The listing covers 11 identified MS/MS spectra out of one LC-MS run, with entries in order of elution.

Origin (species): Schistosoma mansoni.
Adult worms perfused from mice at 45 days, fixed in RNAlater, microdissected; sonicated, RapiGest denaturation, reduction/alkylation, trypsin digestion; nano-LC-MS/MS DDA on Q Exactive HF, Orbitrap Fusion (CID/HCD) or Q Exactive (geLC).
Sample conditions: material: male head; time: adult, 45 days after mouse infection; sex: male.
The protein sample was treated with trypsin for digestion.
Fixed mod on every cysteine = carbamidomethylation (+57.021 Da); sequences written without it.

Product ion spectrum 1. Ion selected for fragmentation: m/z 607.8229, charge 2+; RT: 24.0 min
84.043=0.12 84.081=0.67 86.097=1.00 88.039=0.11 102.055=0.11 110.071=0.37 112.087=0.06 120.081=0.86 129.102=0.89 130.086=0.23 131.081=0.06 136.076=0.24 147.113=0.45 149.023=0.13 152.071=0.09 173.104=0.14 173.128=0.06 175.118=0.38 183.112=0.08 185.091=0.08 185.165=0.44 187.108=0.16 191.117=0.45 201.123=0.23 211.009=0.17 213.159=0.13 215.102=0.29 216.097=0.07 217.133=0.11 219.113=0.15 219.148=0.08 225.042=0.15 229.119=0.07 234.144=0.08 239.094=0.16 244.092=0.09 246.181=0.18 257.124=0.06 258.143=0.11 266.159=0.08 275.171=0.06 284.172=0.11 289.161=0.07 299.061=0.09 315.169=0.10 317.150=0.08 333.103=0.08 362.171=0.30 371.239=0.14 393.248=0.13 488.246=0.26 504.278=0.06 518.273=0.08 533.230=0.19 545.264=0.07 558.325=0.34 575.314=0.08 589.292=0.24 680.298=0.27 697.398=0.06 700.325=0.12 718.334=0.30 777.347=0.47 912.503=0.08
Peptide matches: {"LVNTNDPSVQK": "90%"}
Matched intensity: 34%
Fragment annotation: imm. K-NH3 84.081 | imm. L/I 86.097 | imm. D 88.039 | y1-H2O 129.102 | y1-NH3 130.086 | y1 147.113 | a2 185.165 | b2 213.159 | y2-NH3 258.143 | y2 275.171 | internal-VNT 315.169 | y5 558.325

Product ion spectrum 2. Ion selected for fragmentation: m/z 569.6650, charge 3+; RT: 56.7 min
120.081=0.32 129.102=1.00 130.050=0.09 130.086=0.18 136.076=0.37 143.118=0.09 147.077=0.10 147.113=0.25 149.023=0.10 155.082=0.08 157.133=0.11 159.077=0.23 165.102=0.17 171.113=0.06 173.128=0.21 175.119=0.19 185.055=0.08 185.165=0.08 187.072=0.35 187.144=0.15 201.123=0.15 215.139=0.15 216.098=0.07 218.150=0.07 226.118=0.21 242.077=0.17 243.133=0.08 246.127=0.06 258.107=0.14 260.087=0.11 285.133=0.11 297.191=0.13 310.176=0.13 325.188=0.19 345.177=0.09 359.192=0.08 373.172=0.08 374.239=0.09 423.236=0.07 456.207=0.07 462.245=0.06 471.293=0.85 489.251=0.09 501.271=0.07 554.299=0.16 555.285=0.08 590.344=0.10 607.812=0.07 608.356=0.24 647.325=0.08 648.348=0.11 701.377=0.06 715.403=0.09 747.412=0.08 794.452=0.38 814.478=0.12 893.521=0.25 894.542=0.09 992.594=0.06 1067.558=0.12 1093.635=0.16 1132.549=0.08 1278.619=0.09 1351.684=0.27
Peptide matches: {"LKDSGITVVSVHPGAVK": "98%"}
Matched intensity: 45%
Fragment annotation: y1-H2O 129.102 | y1-NH3 130.086 | y1 147.113 | internal-PGA 226.118 | internal-DSG-H2O 242.077 | internal-DSG 260.087 | internal-PGAV 325.188 | internal-SGIT 359.192 | internal-DSGI 373.172 | y4 374.239 | internal-VSVH 423.236 | y5 471.293 | b5 501.271 | y6 608.356 | b7 715.403 | y8 794.452 | b8 814.478 | y9 893.521 | y10 992.594 | y11 1093.635

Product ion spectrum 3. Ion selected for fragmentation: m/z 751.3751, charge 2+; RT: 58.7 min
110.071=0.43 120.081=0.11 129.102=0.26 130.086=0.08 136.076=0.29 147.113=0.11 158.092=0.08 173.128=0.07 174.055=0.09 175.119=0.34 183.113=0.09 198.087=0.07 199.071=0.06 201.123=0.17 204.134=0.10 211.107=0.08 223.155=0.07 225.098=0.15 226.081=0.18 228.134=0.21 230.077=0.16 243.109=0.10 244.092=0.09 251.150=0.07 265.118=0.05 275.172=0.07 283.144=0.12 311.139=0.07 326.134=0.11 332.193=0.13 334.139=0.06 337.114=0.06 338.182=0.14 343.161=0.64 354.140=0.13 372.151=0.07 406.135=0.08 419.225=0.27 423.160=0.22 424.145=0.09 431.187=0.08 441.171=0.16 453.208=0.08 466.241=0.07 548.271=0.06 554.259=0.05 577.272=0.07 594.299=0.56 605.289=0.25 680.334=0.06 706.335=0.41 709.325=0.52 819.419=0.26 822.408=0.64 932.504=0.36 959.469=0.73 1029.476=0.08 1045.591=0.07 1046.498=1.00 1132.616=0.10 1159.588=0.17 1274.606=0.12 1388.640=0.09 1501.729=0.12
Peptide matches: {"LNDISHLDQQYR": "99%"}
Matched intensity: 63%
Fragment annotation: imm. H 110.071 | imm. Y 136.076 | y1-NH3 158.092 | internal-IS-CO 173.128 | y1 175.119 | internal-IS-H2O 183.113 | internal-IS 201.123 | b2-NH3 211.107 | internal-HL-CO 223.155 | internal-SH 225.098 | b2 228.134 | internal-ND 230.077 | internal-DQ 244.092 | internal-HL 251.150 | b3-NH3 326.134 | y2 338.182 | b3 343.161 | internal-DQQ 372.151 | internal-DISH 453.208 | y3 466.241 | y4-NH3 577.272 | y4 594.299 | b6 680.334 | y5 709.325 | y6 822.408 | y7 959.469 | y8-NH3 1029.476 | y8 1046.498 | y9 1159.588 | y10 1274.606 | prec 1501.729

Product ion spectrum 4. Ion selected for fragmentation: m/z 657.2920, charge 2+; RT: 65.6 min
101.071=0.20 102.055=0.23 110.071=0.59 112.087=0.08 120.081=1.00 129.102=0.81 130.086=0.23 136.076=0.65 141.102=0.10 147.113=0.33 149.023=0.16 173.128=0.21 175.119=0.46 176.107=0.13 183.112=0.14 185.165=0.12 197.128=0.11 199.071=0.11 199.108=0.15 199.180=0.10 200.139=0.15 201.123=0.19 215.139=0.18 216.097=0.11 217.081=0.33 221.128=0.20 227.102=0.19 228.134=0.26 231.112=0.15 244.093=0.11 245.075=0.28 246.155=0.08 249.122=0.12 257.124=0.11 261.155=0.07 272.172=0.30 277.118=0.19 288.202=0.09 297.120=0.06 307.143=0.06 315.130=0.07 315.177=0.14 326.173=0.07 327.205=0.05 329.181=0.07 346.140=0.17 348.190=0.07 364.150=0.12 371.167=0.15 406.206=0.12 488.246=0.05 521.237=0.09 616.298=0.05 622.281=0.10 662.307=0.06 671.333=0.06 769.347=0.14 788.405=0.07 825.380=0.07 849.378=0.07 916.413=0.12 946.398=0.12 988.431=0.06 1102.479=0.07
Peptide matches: {"NPGEFFTDSSGR": "99%"}
Matched intensity: 21%
Fragment annotation: imm. E 102.055 | imm. R-NH3 112.087 | imm. F 120.081 | y1 175.119 | y4 406.206 | y5 521.237 | y6 622.281 | y7 769.347 | y8 916.413 | y10 1102.479

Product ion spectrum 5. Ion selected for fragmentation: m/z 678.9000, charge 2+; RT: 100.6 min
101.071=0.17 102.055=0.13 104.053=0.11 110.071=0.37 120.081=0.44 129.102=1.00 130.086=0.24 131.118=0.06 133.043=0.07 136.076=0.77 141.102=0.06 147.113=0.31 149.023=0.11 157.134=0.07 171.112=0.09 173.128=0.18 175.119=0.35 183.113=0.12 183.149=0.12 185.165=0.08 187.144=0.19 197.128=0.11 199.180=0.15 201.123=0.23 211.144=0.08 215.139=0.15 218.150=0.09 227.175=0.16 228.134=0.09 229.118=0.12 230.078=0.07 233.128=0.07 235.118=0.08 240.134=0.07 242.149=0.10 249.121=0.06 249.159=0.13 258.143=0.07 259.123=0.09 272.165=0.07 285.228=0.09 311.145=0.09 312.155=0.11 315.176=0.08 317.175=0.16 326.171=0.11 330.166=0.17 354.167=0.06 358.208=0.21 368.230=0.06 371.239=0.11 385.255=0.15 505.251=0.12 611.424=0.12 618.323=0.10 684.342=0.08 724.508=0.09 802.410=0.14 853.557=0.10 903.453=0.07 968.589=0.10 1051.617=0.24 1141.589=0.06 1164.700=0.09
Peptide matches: {"KLM[+15.9949]DEIIIPLR": "90%"}
Matched intensity: 16%
Fragment annotation: imm. E 102.055 | imm. M 104.053 | y1 175.119 | y3-NH3 368.230 | y3 385.255 | y5 611.424 | y6 724.508 | y7 853.557 | y8 968.589 | y9-CH4SO 1051.617 | y10-CH4SO 1164.700
Probable co-eluting peptide: LTDILPSPYPNK, charge 2, m/z 679.38; its peaks: y1 147.113 | b2 215.139 | b3 330.166 | y3 358.208 | y5 618.323 | y7 802.410

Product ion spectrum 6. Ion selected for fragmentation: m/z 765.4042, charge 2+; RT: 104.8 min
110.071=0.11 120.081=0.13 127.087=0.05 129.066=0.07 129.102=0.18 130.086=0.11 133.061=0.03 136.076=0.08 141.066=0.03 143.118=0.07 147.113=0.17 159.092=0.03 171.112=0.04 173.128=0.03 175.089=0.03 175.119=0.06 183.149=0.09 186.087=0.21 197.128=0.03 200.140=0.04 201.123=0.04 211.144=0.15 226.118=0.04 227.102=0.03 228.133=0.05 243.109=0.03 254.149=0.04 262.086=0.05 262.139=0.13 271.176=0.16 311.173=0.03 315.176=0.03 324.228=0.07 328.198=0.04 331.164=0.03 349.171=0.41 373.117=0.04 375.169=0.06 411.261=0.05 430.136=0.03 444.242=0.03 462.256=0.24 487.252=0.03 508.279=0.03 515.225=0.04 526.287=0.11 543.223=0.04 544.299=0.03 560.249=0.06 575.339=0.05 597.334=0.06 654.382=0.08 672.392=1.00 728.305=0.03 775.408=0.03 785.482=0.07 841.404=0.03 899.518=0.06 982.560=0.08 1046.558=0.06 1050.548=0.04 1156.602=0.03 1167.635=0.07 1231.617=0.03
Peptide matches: {"AGGLGQM[+15.9949]NIPLLSDK": "99%"}
Matched intensity: 74%
Fragment annotation: b2 129.066 | y1-H2O 129.102 | y1-NH3 130.086 | internal-GL-CO 143.118 | y1 147.113 | internal-GL 171.112 | internal-LS-CO 173.128 | internal-IP-CO 183.149 | b3 186.087 | internal-NI-CO 200.140 | internal-LS 201.123 | internal-IP 211.144 | internal-NI 228.133 | internal-M[+15.9949]N 262.086 | y2 262.139 | internal-IPL 324.228 | y3-H2O 331.164 | y3 349.171 | internal-M[+15.9949]NI 375.169 | internal-PLLS 411.261 | y4-H2O 444.242 | y4 462.256 | internal-PLLSD 526.287 | y5 575.339 | y6-H2O 654.382 | y6 672.392 | b8-NH3 728.305 | y7 785.482 | y8 899.518 | y9-CH4SO 982.560 | y9 1046.558 | b11-H2O 1050.548 | y10-H2O 1156.602 | y11-CH4SO 1167.635

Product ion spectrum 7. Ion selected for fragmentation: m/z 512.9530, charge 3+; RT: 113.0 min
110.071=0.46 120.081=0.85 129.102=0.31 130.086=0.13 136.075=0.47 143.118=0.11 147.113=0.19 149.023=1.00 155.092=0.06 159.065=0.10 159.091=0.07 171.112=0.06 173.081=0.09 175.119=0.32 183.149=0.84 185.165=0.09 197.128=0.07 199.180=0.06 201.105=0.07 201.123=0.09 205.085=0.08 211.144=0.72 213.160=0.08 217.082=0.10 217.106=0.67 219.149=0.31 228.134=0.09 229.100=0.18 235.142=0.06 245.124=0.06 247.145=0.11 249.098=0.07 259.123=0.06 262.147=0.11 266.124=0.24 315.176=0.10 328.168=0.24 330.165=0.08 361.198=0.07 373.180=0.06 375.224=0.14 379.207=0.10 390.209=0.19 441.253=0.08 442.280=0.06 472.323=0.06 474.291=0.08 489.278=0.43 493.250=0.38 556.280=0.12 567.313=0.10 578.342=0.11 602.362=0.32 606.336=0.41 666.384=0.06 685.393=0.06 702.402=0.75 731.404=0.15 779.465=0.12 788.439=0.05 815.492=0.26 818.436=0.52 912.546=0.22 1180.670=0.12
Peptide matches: {"LNQIIHDNTLIDK": "90%"}
Matched intensity: 19%
Fragment annotation: imm. H 110.071 | y1-H2O 129.102 | y1-NH3 130.086 | y1 147.113 | b2 228.134 | y3 375.224 | y6-H2O 685.393 | b6-NH3 702.402 | y7 818.436

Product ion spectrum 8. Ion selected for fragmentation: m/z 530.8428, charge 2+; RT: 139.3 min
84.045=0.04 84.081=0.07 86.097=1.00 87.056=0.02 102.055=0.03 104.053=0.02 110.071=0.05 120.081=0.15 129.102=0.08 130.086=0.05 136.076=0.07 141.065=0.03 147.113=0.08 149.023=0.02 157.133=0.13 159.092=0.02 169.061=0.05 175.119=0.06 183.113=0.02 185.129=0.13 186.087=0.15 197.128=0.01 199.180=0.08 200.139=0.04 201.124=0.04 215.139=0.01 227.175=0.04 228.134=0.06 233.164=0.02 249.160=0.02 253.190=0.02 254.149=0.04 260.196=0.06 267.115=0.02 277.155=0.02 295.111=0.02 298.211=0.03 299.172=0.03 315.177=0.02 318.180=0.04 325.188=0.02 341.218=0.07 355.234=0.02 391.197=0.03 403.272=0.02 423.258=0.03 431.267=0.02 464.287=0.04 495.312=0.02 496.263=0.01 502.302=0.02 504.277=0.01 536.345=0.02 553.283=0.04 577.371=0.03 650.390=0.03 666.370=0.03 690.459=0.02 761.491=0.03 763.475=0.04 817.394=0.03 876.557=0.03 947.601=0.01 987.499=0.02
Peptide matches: {"IALLNLYLK": "99%"}
Matched intensity: 63%
Fragment annotation: imm. K-NH3 84.081 | imm. L/I 86.097 | imm. N 87.056 | y1-H2O 129.102 | y1-NH3 130.086 | imm. Y 136.076 | y1 147.113 | a2 157.133 | b2 185.129 | internal-LL-CO 199.180 | internal-LN-CO 200.139 | internal-LL 227.175 | internal-LN 228.134 | internal-LY-CO 249.160 | y2 260.196 | internal-LY 277.155 | b3 298.211 | internal-LLN 341.218 | internal-NLY 391.197 | y3 423.258 | y4 536.345 | y5 650.390 | y6 763.475 | y7 876.557 | y8 947.601

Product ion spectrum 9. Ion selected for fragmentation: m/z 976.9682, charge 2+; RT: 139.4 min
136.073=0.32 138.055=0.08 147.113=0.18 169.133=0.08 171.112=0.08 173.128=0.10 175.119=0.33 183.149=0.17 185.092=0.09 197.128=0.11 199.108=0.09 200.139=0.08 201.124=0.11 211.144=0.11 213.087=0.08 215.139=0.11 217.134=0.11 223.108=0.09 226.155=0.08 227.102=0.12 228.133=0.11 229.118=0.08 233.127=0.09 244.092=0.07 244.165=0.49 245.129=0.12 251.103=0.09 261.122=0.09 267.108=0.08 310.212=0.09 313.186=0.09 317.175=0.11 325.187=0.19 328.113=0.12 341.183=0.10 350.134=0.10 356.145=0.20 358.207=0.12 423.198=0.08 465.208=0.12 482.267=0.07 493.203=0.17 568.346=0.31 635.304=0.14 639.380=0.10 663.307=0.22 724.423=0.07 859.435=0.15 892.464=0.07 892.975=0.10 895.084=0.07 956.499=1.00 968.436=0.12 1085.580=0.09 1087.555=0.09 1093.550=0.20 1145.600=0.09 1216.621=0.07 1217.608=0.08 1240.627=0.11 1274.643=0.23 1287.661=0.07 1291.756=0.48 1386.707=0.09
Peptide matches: {"SYSFDLFHPSLCPVQR": "90%"}
Matched intensity: 29%
Fragment annotation: imm. Y 136.073 | y1 175.119 | a2 223.108 | b2 251.103 | internal-PVQ 325.187 | internal-SFD 350.134 | y4-NH3 482.267 | y7 859.435 | y8 956.499 | y9 1093.550 | y10 1240.627
Probable co-eluting peptide: VAPEEHPVLLTEAPLNPK, charge 2, m/z 977.53; its peaks: y1 147.113 | b2 171.112 | y2 244.165 | y3 358.207 | y5 568.346 | y6 639.380 | b6 663.307 | y12 1291.756

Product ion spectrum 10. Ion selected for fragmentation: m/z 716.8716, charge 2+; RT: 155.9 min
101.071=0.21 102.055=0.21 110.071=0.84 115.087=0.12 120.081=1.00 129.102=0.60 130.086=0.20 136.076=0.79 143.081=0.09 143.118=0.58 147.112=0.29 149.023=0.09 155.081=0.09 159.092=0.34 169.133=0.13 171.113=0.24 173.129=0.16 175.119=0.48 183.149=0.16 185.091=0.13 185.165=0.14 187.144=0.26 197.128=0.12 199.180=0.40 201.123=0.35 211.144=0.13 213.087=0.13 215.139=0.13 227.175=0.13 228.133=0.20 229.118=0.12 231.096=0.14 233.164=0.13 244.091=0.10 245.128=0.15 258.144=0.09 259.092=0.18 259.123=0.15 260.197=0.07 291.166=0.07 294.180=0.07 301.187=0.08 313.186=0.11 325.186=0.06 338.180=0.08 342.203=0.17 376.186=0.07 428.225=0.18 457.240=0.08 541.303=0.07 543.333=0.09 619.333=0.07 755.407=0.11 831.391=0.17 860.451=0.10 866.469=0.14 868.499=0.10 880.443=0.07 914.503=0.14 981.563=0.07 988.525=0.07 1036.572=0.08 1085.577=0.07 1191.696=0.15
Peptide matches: {"LIDFLGSTEYFK": "99%"}
Matched intensity: 35%
Fragment annotation: imm. E 102.055 | imm. F 120.081 | y1-H2O 129.102 | y1-NH3 130.086 | imm. Y 136.076 | y1 147.112 | a2 199.180 | b2 227.175 | internal-LGS 258.144 | y2 294.180 | b3 342.203 | internal-IDF 376.186 | y3 457.240 | y7 831.391
Probable co-eluting peptide: GIGISADQTNPLLIDVLHGSK, charge 3, m/z 716.73; its peaks: b2 171.113 | b3 228.133 | y3 291.166 | y4 428.225 | y7 755.407

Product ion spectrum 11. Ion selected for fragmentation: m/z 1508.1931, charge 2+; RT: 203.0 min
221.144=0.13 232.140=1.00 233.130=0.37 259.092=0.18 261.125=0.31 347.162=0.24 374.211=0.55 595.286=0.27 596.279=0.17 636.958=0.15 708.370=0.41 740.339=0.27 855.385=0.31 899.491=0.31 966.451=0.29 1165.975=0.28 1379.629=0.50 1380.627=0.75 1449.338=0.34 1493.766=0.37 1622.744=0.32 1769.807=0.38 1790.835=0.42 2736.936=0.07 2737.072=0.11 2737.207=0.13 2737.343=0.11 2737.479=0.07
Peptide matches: {"M[+15.9949]IIGDEELDQSFELGQEVEELTFDGR": "90%"}
Matched intensity: 57%
Fragment annotation: y2 232.140 | a2 233.130 | internal-EE 259.092 | b2 261.125 | y3 347.162 | b3 374.211 | y5 595.286 | y6 708.370 | y8 966.451 | y12 1379.629 | y12 M+1 1380.627 | y24-H2O 2737.207